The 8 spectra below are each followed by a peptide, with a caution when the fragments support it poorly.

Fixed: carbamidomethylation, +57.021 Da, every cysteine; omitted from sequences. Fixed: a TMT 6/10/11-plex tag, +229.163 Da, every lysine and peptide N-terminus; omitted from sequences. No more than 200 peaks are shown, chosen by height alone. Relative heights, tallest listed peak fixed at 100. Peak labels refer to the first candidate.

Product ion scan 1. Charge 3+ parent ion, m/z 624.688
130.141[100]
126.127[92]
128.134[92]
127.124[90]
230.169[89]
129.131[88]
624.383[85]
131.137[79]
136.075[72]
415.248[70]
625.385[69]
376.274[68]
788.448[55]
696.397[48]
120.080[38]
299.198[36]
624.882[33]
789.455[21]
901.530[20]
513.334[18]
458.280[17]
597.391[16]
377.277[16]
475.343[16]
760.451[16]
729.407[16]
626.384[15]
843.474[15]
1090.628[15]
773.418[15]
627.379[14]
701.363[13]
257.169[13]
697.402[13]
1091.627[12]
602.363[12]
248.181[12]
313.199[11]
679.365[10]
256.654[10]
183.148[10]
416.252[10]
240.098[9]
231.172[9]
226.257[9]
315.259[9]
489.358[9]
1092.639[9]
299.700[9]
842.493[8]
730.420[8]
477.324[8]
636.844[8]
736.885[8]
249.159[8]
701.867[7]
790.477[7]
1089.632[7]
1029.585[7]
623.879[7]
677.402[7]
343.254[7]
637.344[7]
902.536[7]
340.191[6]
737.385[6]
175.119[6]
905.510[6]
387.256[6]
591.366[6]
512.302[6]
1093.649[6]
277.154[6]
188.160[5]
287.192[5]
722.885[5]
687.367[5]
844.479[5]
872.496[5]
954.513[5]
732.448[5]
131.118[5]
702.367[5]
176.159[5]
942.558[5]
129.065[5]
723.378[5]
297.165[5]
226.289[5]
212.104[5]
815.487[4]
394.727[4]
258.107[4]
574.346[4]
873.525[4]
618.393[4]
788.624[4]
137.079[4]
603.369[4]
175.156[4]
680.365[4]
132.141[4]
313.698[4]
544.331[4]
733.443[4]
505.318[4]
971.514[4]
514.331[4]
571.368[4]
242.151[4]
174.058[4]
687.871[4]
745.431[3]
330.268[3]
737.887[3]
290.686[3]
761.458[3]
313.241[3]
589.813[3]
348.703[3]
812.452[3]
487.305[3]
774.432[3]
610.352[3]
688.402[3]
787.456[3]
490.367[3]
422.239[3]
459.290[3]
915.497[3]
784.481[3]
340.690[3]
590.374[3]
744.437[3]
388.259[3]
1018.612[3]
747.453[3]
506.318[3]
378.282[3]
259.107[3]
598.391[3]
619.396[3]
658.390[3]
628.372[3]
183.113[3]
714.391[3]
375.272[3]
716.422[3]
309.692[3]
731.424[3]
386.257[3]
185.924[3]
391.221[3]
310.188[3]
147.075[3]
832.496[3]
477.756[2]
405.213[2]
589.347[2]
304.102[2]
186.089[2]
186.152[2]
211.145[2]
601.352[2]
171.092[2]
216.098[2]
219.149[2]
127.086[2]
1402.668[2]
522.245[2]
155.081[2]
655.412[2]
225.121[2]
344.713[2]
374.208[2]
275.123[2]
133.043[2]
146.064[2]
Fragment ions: 376.27 (y1) | 513.33 (y2) | 257.17 (y2(2+)) | 627.38 (y3) | 696.40 (y4) | 348.70 (y4(2+)) | 843.47 (y5) | 422.24 (y5(2+)) | 971.51 (y6) | 729.41 (y10(2+)) | 287.19 (b1) | 415.25 (b2) | 512.30 (b3) | 788.45 (b5) | 901.53 (b6) | 1029.59 (b7) | 610.35 (y3-17) | 679.37 (y4-17) | 340.19 (y4-17(2+)) | 954.51 (y6-17) | 477.76 (y6-17(2+)) | 387.26 (a2) | 760.45 (a5) | 183.15 (internal PI-28) | 211.15 (internal PI) | 242.15 (internal IQ) | 249.16 (internal IY-28) | 277.15 (internal IY) | 374.21 (internal PIY) | 405.21 (internal YIQ) | 120.08 (immonium F) | 136.08 (immonium Y) | 230.17 (tag ion) | 126.13 (tag reporter) | 127.12 (tag reporter) | 128.13 (tag reporter) | 129.13 (tag reporter) | 130.14 (tag reporter) | 131.14 (tag reporter) | 132.14 (tag reporter isotope) | 137.08 (immonium Y isotope) | 231.17 (tag ion isotope) | 340.69 (y4-17(2+) isotope) | 377.28 (y1 isotope) | 378.28 (y1 2nd isotope) | 388.26 (a2 isotope) | 416.25 (b2 isotope) | 680.37 (y4-17 isotope) | 697.40 (y4 isotope) | 761.46 (a5 isotope) | 789.46 (b5 isotope) | 844.48 (y5 isotope) | 902.54 (b6 isotope)
Peptide matches:
  GQPIYIQFS[Dehydrated]NHK (90%)

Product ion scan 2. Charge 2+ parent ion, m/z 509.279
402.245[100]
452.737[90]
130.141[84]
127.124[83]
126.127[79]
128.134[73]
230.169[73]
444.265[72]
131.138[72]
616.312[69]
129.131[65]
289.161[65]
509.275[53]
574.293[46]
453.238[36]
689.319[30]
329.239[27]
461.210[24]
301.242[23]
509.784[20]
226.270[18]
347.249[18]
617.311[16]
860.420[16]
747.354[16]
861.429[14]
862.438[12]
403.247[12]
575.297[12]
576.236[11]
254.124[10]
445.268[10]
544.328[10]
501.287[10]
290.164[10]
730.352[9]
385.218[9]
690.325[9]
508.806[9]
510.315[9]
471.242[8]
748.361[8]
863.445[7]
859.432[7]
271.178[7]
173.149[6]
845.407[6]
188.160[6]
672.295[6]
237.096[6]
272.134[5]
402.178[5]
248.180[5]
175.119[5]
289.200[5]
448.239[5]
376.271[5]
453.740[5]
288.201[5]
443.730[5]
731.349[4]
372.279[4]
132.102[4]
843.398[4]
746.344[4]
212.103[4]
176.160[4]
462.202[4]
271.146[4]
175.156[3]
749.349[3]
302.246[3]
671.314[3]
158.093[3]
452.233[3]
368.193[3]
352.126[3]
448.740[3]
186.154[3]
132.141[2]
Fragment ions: 132.10 (y1) | 288.20 (y2) | 402.25 (y3) | 574.29 (y5) | 689.32 (y6) | 329.24 (b1) | 444.27 (b2) | 501.29 (b3) | 616.31 (b4) | 730.35 (b5) | 443.73 (b6(2+)) | 271.18 (y2-17) | 385.22 (y3-17) | 671.31 (y6-18) | 672.30 (y6-17) | 301.24 (a1) | 509.28 (prec(2+)) | 230.17 (tag ion) | 126.13 (tag reporter) | 127.12 (tag reporter) | 128.13 (tag reporter) | 129.13 (tag reporter) | 130.14 (tag reporter) | 131.14 (tag reporter) | 132.14 (tag reporter isotope) | 302.25 (a1 isotope) | 403.25 (y3 isotope) | 445.27 (b2 isotope) | 575.30 (y5 isotope) | 617.31 (b4 isotope) | 690.33 (y6 isotope) | 731.35 (b5 isotope)
Peptide matches:
  VN[Deamidated]GDNRL (99%)

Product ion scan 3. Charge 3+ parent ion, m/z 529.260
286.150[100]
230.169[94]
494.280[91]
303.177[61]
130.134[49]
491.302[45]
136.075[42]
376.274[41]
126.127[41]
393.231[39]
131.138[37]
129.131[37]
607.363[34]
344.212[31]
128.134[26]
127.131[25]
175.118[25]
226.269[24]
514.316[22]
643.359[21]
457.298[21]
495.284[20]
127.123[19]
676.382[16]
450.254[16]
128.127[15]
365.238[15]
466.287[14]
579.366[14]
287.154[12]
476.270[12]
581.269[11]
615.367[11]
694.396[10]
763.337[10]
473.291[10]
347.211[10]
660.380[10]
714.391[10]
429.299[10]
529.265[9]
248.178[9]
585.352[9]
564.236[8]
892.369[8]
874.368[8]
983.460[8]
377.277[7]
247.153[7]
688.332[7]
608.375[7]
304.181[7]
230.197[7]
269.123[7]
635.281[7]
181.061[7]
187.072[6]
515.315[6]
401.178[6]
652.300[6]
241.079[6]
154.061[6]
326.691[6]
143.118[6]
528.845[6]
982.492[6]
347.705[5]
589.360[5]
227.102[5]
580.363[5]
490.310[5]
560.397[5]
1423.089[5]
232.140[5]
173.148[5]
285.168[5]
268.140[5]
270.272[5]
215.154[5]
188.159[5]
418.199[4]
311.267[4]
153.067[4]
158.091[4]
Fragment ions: no ion series assigned
Peptide matches: none found

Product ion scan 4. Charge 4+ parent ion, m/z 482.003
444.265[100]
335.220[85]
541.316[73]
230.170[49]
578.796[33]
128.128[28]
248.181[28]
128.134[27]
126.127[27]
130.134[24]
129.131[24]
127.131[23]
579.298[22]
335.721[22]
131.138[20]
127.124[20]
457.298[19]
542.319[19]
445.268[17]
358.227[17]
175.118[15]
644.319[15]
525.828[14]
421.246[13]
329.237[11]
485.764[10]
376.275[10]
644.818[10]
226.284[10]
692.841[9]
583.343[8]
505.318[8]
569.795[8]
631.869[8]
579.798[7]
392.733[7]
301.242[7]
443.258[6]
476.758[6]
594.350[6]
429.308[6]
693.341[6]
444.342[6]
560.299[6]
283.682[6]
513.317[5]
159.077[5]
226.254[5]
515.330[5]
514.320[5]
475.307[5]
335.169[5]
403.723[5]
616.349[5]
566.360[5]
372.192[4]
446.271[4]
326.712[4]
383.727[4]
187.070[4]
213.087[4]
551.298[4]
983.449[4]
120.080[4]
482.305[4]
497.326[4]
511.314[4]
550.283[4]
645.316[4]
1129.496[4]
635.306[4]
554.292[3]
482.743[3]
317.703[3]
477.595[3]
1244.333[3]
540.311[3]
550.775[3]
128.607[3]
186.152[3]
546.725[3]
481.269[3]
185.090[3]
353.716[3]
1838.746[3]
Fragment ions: 175.12 (y1) | 335.22 (y3(2+)) | 392.73 (y4(2+)) | 421.25 (y5(2+)) | 485.76 (y6(2+)) | 550.28 (y7(2+)) | 578.80 (y8(2+)) | 644.32 (y9(2+)) | 692.84 (y10(2+)) | 329.24 (b1) | 444.27 (b2) | 541.32 (b3) | 476.76 (y6-18(2+)) | 569.80 (y8-18(2+)) | 635.31 (y9-18(2+)) | 301.24 (a1) | 513.32 (a3) | 159.08 (internal GE-28) | 185.09 (internal DP-28) | 187.07 (internal GE) | 213.09 (internal DP) | 230.17 (tag ion) | 126.13 (tag reporter) | 127.12 (tag reporter) | 127.13 (tag reporter) | 128.13 (tag reporter) | 128.13 (tag reporter) | 129.13 (tag reporter) | 130.13 (tag reporter) | 131.14 (tag reporter) | 335.72 (y3(2+) isotope) | 445.27 (b2 isotope) | 446.27 (b2 2nd isotope) | 542.32 (b3 isotope) | 579.30 (y8(2+) isotope) | 579.80 (y8(2+) 2nd isotope) | 644.82 (y9(2+) isotope) | 645.32 (y9(2+) 2nd isotope) | 693.34 (y10(2+) isotope)
Peptide matches:
  VDPPMGEEGN[Deamidated]HKR (99%)

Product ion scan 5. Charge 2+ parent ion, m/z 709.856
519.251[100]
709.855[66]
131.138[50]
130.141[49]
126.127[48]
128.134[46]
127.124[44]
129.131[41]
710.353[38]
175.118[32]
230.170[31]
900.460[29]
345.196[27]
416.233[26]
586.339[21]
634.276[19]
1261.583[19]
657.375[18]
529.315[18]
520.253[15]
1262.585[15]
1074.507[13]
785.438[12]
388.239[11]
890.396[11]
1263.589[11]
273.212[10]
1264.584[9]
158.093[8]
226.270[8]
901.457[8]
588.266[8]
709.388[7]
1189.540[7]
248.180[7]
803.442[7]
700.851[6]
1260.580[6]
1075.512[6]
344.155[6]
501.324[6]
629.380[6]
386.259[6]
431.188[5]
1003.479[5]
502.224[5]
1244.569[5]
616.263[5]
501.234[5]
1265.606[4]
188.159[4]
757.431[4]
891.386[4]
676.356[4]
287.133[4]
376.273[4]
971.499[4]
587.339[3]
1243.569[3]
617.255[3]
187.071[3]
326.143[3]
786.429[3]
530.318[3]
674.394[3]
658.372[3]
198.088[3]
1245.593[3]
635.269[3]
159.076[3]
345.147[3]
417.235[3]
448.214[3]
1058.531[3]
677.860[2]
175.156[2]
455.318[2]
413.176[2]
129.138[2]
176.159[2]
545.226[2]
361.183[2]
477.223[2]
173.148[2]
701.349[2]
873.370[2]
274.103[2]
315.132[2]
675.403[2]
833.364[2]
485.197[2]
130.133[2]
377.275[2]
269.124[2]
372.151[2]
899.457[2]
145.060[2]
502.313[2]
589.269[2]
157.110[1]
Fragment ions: 175.12 (y1) | 361.18 (y3) | 448.21 (y4) | 519.25 (y5) | 634.28 (y6) | 833.36 (y8) | 890.40 (y9) | 1003.48 (y10) | 1074.51 (y11) | 345.20 (b1) | 416.23 (b2) | 529.32 (b3) | 586.34 (b4) | 657.38 (b5) | 785.44 (b6) | 900.46 (b7) | 971.50 (b8) | 1058.53 (b9) | 157.11 (y1-18) | 158.09 (y1-17) | 287.13 (y2-17) | 344.16 (y3-17) | 431.19 (y4-17) | 502.22 (y5-17) | 616.26 (y6-18) | 617.26 (y6-17) | 873.37 (y9-17) | 388.24 (a2) | 501.32 (a3) | 629.38 (a5) | 700.85 (prec-18(2+)) | 709.86 (prec(2+)) | 145.06 (internal SG) | 159.08 (internal AS) | 187.07 (internal N[Deamidated]A) | 274.10 (internal N[Deamidated]AS) | 372.15 (internal GAQN[Deamidated]) | 230.17 (tag ion) | 126.13 (tag reporter) | 127.12 (tag reporter) | 128.13 (tag reporter) | 129.13 (tag reporter) | 129.14 (tag reporter) | 130.13 (tag reporter) | 130.14 (tag reporter) | 131.14 (tag reporter) | 417.24 (b2 isotope) | 520.25 (y5 isotope) | 530.32 (b3 isotope) | 587.34 (b4 isotope) | 701.35 (prec-18(2+) isotope) | 710.35 (prec(2+) isotope) | 901.46 (b7 isotope) | 1075.51 (y11 isotope)
Peptide matches:
  DALGAQN[Deamidated]ASGER (99%)

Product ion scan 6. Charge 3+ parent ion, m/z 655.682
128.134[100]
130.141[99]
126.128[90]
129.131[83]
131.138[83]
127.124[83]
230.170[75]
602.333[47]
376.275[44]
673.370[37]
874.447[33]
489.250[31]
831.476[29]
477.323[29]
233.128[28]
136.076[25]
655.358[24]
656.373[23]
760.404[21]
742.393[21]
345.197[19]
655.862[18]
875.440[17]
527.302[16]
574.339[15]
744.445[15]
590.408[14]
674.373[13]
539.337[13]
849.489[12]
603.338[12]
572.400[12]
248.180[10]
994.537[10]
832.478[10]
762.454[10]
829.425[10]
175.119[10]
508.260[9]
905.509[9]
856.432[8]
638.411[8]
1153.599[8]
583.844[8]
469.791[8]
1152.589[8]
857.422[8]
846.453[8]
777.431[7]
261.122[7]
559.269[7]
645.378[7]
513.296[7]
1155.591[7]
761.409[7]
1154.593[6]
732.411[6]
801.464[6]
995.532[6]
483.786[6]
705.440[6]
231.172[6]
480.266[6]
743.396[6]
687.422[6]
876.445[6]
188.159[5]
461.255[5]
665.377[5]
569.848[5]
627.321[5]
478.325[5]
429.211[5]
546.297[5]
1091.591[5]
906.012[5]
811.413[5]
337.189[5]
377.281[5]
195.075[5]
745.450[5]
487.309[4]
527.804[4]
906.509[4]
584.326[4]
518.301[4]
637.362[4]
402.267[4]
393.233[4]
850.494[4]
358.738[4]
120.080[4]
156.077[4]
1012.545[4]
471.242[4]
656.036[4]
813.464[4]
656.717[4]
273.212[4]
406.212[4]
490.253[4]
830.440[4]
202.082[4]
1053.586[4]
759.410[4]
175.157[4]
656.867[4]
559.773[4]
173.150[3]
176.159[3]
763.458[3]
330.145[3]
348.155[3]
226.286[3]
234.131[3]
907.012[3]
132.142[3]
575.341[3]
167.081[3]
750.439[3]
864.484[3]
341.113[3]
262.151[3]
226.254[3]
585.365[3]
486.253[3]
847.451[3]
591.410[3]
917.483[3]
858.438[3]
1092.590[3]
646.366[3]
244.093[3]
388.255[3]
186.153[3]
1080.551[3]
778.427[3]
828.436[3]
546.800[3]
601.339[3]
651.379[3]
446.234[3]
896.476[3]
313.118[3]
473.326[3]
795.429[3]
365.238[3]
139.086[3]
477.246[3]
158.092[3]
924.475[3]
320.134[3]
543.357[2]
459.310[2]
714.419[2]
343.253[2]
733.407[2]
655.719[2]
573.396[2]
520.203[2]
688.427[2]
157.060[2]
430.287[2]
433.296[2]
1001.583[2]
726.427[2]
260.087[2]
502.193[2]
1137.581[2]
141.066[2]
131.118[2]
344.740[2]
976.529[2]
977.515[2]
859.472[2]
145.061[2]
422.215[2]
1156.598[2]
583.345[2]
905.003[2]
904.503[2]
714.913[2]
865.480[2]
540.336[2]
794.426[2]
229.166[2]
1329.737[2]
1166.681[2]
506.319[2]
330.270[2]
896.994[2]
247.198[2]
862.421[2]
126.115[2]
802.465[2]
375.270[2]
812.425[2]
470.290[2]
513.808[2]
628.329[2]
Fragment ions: no ion series assigned
Peptide matches: no confident match

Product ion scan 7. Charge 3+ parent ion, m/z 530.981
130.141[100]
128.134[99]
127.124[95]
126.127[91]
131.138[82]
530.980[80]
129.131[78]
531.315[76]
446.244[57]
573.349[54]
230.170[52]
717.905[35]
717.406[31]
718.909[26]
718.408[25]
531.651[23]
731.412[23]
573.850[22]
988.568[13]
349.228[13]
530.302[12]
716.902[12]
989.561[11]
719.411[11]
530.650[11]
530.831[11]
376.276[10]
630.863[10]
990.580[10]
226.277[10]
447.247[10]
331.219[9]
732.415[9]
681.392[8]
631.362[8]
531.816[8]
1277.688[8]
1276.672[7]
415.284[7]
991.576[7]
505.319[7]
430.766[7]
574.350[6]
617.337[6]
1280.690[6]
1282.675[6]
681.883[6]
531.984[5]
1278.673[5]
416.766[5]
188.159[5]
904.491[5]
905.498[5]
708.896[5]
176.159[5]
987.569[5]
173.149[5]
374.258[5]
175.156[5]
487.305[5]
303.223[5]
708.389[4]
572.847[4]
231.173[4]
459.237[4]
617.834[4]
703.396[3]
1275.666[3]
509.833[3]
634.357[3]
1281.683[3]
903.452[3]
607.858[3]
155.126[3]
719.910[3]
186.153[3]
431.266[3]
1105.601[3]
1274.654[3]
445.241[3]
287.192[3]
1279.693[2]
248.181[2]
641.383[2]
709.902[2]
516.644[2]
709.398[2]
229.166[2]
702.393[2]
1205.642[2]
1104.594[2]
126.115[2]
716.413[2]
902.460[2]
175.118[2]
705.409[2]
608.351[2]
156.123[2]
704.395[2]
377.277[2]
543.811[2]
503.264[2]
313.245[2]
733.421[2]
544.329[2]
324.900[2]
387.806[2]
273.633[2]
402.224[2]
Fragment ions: 376.28 (y1) | 505.32 (y2) | 634.36 (y3) | 731.41 (y4) | 573.35 (y6(2+)) | 630.86 (y7(2+)) | 331.22 (b1) | 446.24 (b2) | 503.26 (b3) | 430.77 (b4(2+)) | 543.81 (b6(2+)) | 487.31 (y2-18) | 617.34 (y3-17) | 303.22 (a1) | 530.98 (prec(3+)) | 641.38 (internal GKPE) | 230.17 (tag ion) | 126.12 (tag reporter) | 126.13 (tag reporter) | 127.12 (tag reporter) | 128.13 (tag reporter) | 129.13 (tag reporter) | 130.14 (tag reporter) | 131.14 (tag reporter) | 231.17 (tag ion isotope) | 377.28 (y1 isotope) | 431.27 (b4(2+) isotope) | 447.25 (b2 isotope) | 531.32 (prec(3+) isotope) | 531.65 (prec(3+) 2nd isotope) | 531.98 (prec(3+) 3rd isotope) | 573.85 (y6(2+) isotope) | 574.35 (y6(2+) 2nd isotope) | 631.36 (y7(2+) isotope) | 732.42 (y4 isotope) | 733.42 (y4 2nd isotope)
Peptide matches:
  TN[Deamidated]GKPEEK (99%)

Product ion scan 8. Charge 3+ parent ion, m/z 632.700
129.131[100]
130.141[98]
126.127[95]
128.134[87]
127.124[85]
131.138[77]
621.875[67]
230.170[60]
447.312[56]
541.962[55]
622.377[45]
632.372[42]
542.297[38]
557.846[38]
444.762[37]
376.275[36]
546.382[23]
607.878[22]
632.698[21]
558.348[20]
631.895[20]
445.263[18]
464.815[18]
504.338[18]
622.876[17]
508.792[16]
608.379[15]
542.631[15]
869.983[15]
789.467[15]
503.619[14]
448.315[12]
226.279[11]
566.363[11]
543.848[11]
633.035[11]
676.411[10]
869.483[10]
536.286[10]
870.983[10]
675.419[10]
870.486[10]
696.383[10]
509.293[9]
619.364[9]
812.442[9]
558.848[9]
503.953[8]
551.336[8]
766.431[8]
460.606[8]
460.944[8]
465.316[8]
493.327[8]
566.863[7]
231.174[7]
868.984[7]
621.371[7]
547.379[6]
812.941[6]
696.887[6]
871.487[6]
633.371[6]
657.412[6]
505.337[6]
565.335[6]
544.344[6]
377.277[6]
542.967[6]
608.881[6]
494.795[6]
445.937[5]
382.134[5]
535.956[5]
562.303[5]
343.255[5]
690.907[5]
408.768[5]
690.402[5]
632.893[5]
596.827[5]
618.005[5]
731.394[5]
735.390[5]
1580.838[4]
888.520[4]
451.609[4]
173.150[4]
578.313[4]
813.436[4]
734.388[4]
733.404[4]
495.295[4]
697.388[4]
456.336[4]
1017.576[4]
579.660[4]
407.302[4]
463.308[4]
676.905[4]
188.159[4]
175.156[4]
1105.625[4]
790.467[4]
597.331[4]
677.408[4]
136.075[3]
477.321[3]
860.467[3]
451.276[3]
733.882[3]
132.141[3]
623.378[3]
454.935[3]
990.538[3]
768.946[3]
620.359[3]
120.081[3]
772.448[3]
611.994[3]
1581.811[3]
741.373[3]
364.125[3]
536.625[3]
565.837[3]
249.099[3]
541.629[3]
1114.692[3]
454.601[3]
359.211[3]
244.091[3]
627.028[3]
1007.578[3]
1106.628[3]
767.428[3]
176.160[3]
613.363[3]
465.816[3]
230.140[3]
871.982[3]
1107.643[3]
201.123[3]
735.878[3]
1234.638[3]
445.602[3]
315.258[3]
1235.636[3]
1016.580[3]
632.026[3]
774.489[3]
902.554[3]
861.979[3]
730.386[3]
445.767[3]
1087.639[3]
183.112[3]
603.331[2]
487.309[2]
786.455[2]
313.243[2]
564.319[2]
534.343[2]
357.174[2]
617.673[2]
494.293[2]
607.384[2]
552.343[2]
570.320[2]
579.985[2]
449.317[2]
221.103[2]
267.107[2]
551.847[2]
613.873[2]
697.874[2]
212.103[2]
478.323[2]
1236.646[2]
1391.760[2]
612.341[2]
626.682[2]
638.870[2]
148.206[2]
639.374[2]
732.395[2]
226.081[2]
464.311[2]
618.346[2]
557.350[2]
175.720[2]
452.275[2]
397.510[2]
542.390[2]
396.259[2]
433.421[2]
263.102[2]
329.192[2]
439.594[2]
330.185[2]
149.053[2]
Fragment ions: 376.28 (y1) | 504.34 (y2) | 619.36 (y3) | 766.43 (y4) | 1007.58 (y6) | 768.95 (y9(2+)) | 359.21 (b1) | 888.52 (b4) | 444.76 (b4(2+)) | 1016.58 (b5) | 508.79 (b5(2+)) | 565.34 (b6(2+)) | 638.87 (b7(2+)) | 1391.76 (b8) | 696.38 (b8(2+)) | 487.31 (y2-17) | 990.54 (y6-17) | 120.08 (immonium F) | 230.17 (tag ion) | 126.13 (tag reporter) | 127.12 (tag reporter) | 128.13 (tag reporter) | 129.13 (tag reporter) | 130.14 (tag reporter) | 131.14 (tag reporter) | 132.14 (tag reporter isotope) | 231.17 (tag ion isotope) | 377.28 (y1 isotope) | 445.26 (b4(2+) isotope) | 445.77 (b4(2+) 2nd isotope) | 505.34 (y2 isotope) | 509.29 (b5(2+) isotope) | 565.84 (b6(2+) isotope) | 639.37 (b7(2+) isotope) | 696.89 (b8(2+) isotope) | 697.39 (b8(2+) 2nd isotope) | 767.43 (y4 isotope) | 1017.58 (b5 isotope)
Peptide matches:
  EKGDQLFDQK selected as M+1 (99%)

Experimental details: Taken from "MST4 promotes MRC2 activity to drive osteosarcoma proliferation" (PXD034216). The sample was prepared from Homo sapiens. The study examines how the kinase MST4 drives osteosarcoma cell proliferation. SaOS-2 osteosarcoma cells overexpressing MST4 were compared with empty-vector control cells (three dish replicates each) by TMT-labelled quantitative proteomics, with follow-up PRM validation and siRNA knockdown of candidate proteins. Sample conditions: strain: SaOS-2; material: osteosarcoma cells; tmt mix: MST4 overexpression and empty vector control, three replicates each. Proteolysis was carried out with trypsin. Fragmentation was carried out by HCD, with Orbitrap Fusion as the instrument.